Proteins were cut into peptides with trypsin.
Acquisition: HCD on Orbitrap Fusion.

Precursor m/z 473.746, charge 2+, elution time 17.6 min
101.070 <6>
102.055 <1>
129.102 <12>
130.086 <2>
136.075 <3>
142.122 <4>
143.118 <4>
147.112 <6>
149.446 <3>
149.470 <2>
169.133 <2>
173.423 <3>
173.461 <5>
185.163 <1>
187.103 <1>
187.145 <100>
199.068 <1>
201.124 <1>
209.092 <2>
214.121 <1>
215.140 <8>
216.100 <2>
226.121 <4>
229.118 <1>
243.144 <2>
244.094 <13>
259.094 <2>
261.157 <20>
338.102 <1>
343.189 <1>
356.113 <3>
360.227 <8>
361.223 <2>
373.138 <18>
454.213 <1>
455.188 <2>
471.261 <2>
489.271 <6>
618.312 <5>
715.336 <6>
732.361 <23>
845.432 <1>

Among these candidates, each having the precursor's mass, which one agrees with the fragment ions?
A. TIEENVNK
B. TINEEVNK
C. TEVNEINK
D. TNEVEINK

Candidate B. The b and y ion matches total 6 for A, 8 for B, 3 for C and 4 for D.

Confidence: 99%
Explained peaks: 102.055 immonium E, 129.102 y1-H2O, 130.086 y1-NH3, 147.112 y1, 187.145 a2, 201.124 internal EV-CO, 214.121 internal VN, 215.140 b2, 216.100 internal NE-CO, 229.118 internal EV, 244.094 internal NE, 259.094 internal EE, 261.157 y2, 360.227 y3, 373.138 internal NEE, 471.261 y4-H2O, 489.271 y4, 618.312 y5, 715.336 y6-NH3, 732.361 y6, 845.432 y7